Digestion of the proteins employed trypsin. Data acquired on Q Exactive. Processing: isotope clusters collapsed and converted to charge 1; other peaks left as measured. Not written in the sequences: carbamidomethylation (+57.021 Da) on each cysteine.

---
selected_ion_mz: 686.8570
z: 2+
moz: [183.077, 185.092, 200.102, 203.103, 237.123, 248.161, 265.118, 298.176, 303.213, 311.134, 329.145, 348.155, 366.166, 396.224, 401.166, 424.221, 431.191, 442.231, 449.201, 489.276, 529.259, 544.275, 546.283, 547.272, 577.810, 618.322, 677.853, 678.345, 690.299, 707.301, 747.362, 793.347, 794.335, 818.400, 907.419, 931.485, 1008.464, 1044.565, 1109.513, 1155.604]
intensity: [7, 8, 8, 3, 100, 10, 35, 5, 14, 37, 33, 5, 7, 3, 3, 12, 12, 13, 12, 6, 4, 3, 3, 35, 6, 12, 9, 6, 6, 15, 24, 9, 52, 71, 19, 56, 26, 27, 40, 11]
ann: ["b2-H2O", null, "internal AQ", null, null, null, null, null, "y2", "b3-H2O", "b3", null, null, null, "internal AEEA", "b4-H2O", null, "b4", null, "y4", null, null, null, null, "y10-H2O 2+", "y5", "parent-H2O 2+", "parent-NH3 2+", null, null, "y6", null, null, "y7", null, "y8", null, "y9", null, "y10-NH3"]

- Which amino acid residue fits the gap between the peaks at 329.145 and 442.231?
  Delta = 113.086; match: leucine or isoleucine (L/I) (residue mass 113.084).

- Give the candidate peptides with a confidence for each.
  {"EAQLLAEEADRK": "firm, 99%"}